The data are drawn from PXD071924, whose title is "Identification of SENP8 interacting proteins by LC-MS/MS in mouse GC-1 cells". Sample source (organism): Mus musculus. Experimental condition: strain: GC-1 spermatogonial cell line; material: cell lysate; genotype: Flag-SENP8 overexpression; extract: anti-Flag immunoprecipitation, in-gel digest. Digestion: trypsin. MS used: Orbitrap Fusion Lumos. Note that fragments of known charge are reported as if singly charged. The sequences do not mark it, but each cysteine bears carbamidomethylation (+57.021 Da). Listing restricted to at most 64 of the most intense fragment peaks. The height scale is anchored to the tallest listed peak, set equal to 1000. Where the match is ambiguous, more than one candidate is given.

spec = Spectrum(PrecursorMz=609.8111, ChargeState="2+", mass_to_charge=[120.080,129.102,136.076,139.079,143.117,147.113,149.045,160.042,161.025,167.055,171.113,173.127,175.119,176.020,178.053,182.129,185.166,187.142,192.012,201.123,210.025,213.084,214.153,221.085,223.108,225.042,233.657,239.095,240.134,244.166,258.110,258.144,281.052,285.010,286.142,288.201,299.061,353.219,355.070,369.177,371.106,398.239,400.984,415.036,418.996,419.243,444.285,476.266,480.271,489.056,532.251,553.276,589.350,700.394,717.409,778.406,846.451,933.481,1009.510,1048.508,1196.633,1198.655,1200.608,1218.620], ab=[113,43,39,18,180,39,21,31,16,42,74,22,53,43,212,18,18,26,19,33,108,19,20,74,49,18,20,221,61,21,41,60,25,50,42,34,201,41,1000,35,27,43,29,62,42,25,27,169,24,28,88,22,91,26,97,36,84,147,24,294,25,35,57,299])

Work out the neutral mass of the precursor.
1217.608 Da, i.e. (m/z − 1.00728) × 2.

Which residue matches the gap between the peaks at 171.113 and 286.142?
gap=115.029; residue=aspartate (D); residue mass=115.027

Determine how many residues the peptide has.
Its length is 11 residues.

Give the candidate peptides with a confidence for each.
1. GLDSEQLGMLR - near certain, 99%

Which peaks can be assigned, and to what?
1218.620 prec | 1048.508 y9 | 143.117 a2 | 476.266 y4 | 933.481 y8 | 717.409 y6 | 589.350 y5 | 846.451 y7 | 171.113 b2 | 258.144 a3 | 175.119 y1 | 286.142 b3 | 288.201 y2 | 419.243 y3